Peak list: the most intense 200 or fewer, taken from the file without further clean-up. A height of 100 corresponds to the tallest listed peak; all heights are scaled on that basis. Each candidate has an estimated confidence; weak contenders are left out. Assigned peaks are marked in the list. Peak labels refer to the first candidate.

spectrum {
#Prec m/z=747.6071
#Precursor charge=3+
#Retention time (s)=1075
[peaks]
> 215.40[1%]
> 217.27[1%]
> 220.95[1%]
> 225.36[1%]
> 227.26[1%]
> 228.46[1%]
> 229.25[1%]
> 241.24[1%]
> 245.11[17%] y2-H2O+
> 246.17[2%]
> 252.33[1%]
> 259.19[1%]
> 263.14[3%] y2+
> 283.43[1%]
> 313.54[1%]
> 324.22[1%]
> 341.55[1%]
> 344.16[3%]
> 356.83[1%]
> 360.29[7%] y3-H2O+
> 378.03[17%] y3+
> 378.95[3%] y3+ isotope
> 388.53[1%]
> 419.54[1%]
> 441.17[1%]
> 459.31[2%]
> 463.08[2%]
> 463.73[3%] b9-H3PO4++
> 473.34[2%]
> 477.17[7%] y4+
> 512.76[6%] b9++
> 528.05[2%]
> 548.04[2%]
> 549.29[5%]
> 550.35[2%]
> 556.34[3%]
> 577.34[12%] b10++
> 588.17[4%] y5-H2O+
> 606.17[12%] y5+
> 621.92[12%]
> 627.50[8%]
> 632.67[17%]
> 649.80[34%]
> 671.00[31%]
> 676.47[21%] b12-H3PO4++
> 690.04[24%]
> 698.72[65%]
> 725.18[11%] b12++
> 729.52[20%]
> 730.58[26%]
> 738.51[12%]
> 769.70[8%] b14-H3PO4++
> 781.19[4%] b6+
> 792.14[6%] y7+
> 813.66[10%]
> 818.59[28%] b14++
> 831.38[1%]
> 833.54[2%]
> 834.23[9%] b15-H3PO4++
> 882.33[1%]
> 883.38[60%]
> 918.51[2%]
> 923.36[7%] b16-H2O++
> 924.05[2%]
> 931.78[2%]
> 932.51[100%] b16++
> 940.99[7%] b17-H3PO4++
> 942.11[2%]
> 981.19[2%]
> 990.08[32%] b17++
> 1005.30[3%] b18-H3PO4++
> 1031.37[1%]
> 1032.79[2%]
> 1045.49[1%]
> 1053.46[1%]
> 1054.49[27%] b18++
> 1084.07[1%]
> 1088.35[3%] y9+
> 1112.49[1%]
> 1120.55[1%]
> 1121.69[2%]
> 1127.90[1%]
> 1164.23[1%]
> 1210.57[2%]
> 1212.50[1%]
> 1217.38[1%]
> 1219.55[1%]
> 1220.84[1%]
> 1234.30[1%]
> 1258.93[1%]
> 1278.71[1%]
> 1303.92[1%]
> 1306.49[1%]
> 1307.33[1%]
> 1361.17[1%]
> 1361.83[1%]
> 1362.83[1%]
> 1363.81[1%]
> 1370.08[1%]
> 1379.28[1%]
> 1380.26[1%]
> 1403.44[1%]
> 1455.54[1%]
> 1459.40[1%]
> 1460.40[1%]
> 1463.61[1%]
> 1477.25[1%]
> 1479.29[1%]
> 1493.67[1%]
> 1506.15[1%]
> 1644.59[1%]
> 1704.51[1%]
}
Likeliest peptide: [+229.1629]-RGGGS[+79.9663]GGGEES[+79.9663]EGEEVDED (prob. 99%)
Molecular formula: C77[13C]4H128N23[15N]O46P2
Monoisotopic mass: 2239.7994 Da
Explained intensity: 48%
Backbone bonds with an ion: 9 of 18
Protein match: Transcriptional regulator protein Pur-beta (PURB, Q96QR8)
Taxon: Homo sapiens
Neutral mass: 2239.799 Da
Residues the ladder does not order: R1-G6, G7-E9, S11-E12, G13-E14

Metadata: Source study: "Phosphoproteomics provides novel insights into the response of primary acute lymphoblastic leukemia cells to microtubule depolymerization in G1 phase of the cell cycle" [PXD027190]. Organism of origin: Homo sapiens. Experimental condition: strain: ALL-5 primary acute lymphoblastic leukemia cells; material: cells (G1 phase, elutriated); health: acute lymphoblastic leukemia; medium: Iscove's Modified Dulbecco's Medium with supplements; extract: phosphopeptide enriched (TiO2 and Fe-NTA). The protein sample was treated with trypsin for digestion. Acquired on Orbitrap Fusion Lumos. Fragment m/z values are accurate only to about 0.5.